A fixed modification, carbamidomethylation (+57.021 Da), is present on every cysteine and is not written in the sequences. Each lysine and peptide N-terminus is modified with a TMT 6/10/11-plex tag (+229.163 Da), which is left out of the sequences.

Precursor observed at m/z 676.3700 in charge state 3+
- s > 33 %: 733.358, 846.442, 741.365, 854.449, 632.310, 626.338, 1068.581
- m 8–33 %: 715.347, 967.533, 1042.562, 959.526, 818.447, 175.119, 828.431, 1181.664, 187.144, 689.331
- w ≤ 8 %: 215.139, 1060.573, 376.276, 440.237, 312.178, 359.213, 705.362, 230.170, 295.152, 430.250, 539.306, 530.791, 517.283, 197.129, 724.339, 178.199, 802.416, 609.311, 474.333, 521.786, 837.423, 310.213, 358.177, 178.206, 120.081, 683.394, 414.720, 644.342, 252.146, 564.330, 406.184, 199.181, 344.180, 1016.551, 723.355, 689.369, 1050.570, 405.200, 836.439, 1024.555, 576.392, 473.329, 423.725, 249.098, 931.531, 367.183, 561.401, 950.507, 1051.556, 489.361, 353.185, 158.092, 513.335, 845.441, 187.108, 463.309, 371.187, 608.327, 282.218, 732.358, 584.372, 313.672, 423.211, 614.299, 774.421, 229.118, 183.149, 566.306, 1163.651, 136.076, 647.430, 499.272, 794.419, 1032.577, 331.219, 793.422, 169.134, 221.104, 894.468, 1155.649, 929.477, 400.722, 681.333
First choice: EASDTLLTLLDSVQHR (99%)
PTMs: only the fixed ones
Formula: C84[13C]4H148N23[15N]O30
Calculated mass: 2026.0898 Da
Precursor error: -0.8 ppm
Backbone bonds with an ion: 15 of 15
Residues the ladder does not order: none
Annotated peaks:
733.358 b5
846.442 b6
741.365 y6
854.449 y7
632.310 b4
626.338 y5
1068.581 y9
715.347 b5-H2O
967.533 y8
1042.562 b8-H2O
959.526 b7
818.447 a6
175.119 y1
828.431 b6-H2O
1181.664 y10
187.144 int(TL-CO)
215.139 int(TL)
1060.573 b8
440.237 y3
312.178 y2
359.213 b1
705.362 a5
230.170 cleaved tag
295.152 y2-NH3
430.250 b2
539.306 y4
517.283 b3
197.129 int(TL-H2O)
724.339 y6-NH3
609.311 y5-NH3
837.423 y7-NH3
723.355 y6-H2O
1050.570 y9-H2O
836.439 y7-H2O
931.531 a7
950.507 y8-NH3
1051.556 y9-NH3
158.092 y1-NH3
187.108 int(SV)
371.187 y6++
608.327 y5-H2O
313.672 y5++
423.211 y3-NH3
614.299 b4-H2O
229.118 int(LD)
1163.651 y10-H2O
499.272 b3-H2O
1032.577 a8
331.219 a1
1155.649 b9-H2O

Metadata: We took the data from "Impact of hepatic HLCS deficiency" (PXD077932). Sample species: Mus musculus. Conditions of this sample: run type: fraction series; material: liver; genotype: Hlcs floxed; time: 24 h fasted; tmt mix: eGFP-injected control and iCre-injected Hlcs liver knockout; fraction: 6. Proteins were digested with trypsin. The measurements used Orbitrap Fusion Lumos as the mass spectrometer and HCD for fragmentation.